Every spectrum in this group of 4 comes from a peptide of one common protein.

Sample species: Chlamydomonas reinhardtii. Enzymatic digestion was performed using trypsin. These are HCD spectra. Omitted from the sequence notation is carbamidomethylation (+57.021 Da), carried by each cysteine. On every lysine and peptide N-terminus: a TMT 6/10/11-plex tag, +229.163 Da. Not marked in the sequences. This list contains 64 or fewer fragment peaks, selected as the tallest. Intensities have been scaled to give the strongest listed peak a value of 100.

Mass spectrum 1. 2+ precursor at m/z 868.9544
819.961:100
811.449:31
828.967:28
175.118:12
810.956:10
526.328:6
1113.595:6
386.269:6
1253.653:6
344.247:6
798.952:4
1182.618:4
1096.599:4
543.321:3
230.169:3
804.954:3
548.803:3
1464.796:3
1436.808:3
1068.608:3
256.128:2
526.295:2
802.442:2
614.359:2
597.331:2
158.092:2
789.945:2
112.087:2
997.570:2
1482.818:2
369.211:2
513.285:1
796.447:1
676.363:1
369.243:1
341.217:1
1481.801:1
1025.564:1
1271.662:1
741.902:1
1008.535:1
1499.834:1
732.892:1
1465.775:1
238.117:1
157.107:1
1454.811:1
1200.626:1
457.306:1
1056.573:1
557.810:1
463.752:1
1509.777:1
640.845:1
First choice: RAS[Phospho]GGGAASVAPSALR
Chance of being right: 0.99
Marked peaks: 112.087 immonium R-NH3 | 157.107 y1-H2O | 158.092 y1-NH3 | 175.118 y1 | 230.169 intact tag | 238.117 APS-H2O internal | 256.128 APS internal | 369.211 PSAL internal | 386.269 b1 | 457.306 b2 | 463.752 b9-H3PO4++ | 513.285 b10-H3PO4++ | 526.295 y5-NH3 | 526.328 b3-H3PO4 | 543.321 y5 | 548.803 b11-H3PO4++ | 597.331 y6-NH3 | 614.359 y6 | 640.845 b13-H3PO4++ | 676.363 b14-H3PO4++ | 819.961 p-H3PO4++ | 1025.564 b10-H3PO4 | 1056.573 y12 | 1096.599 b11-H3PO4 | 1113.595 y13 | 1182.618 y14-H3PO4 | 1253.653 y15-H3PO4 | 1464.796 b15-H3PO4

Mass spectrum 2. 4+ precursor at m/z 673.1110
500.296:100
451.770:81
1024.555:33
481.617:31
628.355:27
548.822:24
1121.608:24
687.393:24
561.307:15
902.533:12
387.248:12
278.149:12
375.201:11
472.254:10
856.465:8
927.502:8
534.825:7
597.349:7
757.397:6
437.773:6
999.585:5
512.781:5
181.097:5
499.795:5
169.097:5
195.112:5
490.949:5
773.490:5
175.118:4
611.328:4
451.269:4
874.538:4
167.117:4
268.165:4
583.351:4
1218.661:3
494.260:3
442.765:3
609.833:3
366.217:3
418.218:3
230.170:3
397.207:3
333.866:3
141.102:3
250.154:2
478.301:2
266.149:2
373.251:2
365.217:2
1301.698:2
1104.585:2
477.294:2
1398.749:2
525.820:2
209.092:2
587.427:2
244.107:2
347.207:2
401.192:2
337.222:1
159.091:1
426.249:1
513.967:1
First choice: KGEEPPPPT[Phospho]PPPAVEPLGWR
Chance of being right: 0.99
Marked peaks: 141.102 PA-CO internal | 159.091 immonium W | 167.117 PP-CO internal | 169.097 PA internal | 175.118 y1 | 195.112 PP internal | 230.170 intact tag | 244.107 GW internal | 266.149 PPA internal | 268.165 PAV internal | 365.217 PPAV internal | 387.248 b3++ | 397.207 PAVE internal | 401.192 y3-NH3 | 418.218 y3 | 442.765 b4-H2O++ | 451.770 b4++ | 494.260 PPAVE internal | 500.296 b5++ | 512.781 y9++ | 548.822 b6++ | 561.307 y10++ | 587.427 b1 | 597.349 b7++ | 609.833 y11++ | 611.328 y5-NH3 | 628.355 y5 | 687.393 b9-H3PO4++ | 757.397 y6 | 773.490 b3 | 856.465 y7 | 874.538 a4 | 902.533 b4 | 927.502 y8 | 999.585 b5 | 1024.555 y9 | 1104.585 y10-NH3 | 1121.608 y10 | 1218.661 y11 | 1301.698 y12-H3PO4 | 1398.749 y13-H3PO4

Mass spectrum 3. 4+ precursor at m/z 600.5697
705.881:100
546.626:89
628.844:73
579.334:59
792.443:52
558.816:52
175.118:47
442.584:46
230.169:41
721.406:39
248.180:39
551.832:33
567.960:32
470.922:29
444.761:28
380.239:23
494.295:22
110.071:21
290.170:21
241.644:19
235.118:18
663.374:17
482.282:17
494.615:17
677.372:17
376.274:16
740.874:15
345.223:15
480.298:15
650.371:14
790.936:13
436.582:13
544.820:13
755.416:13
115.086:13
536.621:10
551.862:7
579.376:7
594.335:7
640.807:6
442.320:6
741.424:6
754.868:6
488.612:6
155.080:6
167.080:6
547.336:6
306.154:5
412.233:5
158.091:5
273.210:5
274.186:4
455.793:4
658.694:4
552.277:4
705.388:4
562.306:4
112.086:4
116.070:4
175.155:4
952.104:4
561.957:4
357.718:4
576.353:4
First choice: GKDEVEAS[Phospho]PGVAAAPHAVR
Chance of being right: 0.99
Marked peaks: 110.071 immonium H | 112.086 immonium R-NH3 | 155.080 PG internal | 158.091 y1-NH3 | 175.118 y1 | 230.169 intact tag | 235.118 PH internal | 241.644 y4++ | 274.186 y2 | 290.170 y5++ | 306.154 APH internal | 345.223 y3 | 380.239 b3++ | 444.761 b4++ | 482.282 y4 | 494.295 b5++ | 558.816 b6++ | 562.306 y5-NH3 | 579.334 y5 | 594.335 b7++ | 628.844 b8-H3PO4++ | 650.371 y6 | 677.372 b9-H3PO4++ | 705.881 b10-H3PO4++ | 721.406 y7 | 754.868 b10++ | 755.416 b11-H3PO4++ | 790.936 b12-H3PO4++ | 792.443 y8

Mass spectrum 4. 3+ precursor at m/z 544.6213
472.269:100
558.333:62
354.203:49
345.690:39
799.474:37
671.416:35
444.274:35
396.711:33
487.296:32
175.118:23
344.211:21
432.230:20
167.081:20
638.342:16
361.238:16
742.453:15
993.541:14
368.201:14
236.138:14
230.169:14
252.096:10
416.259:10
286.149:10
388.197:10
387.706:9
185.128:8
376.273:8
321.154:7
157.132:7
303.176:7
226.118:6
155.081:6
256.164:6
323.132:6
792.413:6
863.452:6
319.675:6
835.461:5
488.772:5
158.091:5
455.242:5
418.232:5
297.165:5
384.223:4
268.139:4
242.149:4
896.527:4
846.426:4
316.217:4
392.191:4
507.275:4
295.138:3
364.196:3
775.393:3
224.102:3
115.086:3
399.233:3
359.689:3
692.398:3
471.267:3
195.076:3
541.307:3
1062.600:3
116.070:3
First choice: GGQPS[Phospho]PGALAALQR
Chance of being right: 0.99
Marked peaks: 155.081 PG internal | 157.132 AL-CO internal | 158.091 y1-NH3 | 175.118 y1 | 185.128 AL internal | 226.118 QP internal | 230.169 intact tag | 242.149 LQ internal | 256.164 ALA internal | 286.149 y2-NH3 | 303.176 y2 | 316.217 a2 | 344.211 b2 | 384.223 AALQ internal | 399.233 y3-NH3 | 416.259 y3 | 444.274 a3 | 455.242 b3-NH3 | 472.269 b3 | 487.296 y4 | 541.307 y5-NH3 | 558.333 y5 | 638.342 b5-H3PO4 | 671.416 y6 | 742.453 y7 | 792.413 b7-H3PO4 | 799.474 y8 | 863.452 b8-H3PO4 | 896.527 y9 | 1062.600 y11-H3PO4

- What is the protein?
  Uncharacterized protein (CHLRE_01g025400v5, A0A2K3E6E5).